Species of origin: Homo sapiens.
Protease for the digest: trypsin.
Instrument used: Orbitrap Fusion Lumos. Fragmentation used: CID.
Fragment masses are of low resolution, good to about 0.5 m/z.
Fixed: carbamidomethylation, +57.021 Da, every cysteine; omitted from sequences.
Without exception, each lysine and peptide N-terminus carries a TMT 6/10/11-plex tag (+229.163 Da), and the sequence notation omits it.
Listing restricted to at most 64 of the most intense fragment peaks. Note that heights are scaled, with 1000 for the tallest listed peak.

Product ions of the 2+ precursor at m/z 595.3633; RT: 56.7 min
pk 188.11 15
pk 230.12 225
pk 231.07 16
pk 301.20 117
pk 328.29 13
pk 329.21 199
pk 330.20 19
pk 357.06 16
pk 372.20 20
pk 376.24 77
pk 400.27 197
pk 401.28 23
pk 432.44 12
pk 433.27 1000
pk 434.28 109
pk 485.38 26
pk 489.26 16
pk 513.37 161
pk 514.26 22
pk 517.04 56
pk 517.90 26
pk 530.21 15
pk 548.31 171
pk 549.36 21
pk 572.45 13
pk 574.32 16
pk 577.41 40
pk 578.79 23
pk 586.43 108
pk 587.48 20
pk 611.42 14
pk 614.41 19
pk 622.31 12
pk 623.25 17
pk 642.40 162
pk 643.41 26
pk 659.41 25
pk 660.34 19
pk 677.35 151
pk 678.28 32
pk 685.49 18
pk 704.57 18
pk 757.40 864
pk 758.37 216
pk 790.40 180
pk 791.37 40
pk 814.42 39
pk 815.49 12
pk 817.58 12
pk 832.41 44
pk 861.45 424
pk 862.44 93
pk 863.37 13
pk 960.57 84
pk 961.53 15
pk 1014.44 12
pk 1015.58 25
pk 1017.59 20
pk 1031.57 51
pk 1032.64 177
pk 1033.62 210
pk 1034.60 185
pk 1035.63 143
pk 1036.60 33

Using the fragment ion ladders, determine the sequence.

With a charge of 2+, the precursor at m/z 595.3633 amounts to 1188.712 Da as a neutral molecule.

y series from the C-terminal end, starting value H2O + H+ (19.018):
y1 376.24: +357.22 = K(+229.16)
y2 433.27: +57.03 = G
y3 548.31: +115.04 = D
y4 677.35: +129.04 = E
y5 790.40: +113.05 = L/I
y6 861.45: +71.05 = A
Delta mass, final y ion to intact peptide (MH+): 328.27 = V with the terminal +229.16

b ladder, read from the N-terminal end, beginning with a proton (1.007):
b1 329.21: +328.20 = V with the terminal +229.16
b2 400.27: +71.06 = A
b3 513.37: +113.10 = L/I
b4 642.40: +129.03 = E
b5 757.40: +115.00 = D
b6 814.42: +57.02 = G
Subtract the last b ion from the whole peptide (MH+, less water): 357.29 = K(+229.16)

Matched to VALEDGK, 1188.712 Da calc. The masses do not tell L from I, so that choice is not read from the ladders.

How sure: very strong
Peak assignments: 376.24 = y1 +K, 433.27 = y2 +G, 548.31 = y3 +D, 677.35 = y4 +E, 790.40 = y5 +L, 861.45 = y6 +A, 329.21 = b1 +V, 400.27 = b2 +A, 513.37 = b3 +L, 642.40 = b4 +E, 757.40 = b5 +D, 814.42 = b6 +G, 659.41 = y4-H2O, 301.20 = a1, 372.20 = a2, 485.38 = a3, 586.43 = precursor-H2O^2, 401.28 = b2+i, 434.28 = y2+i, 514.26 = b3+i, 549.36 = y3+i, 643.41 = b4+i, 678.28 = y4+i, 758.37 = b5+i, 791.37 = y5+i, 815.49 = b6+i, 862.44 = y6+i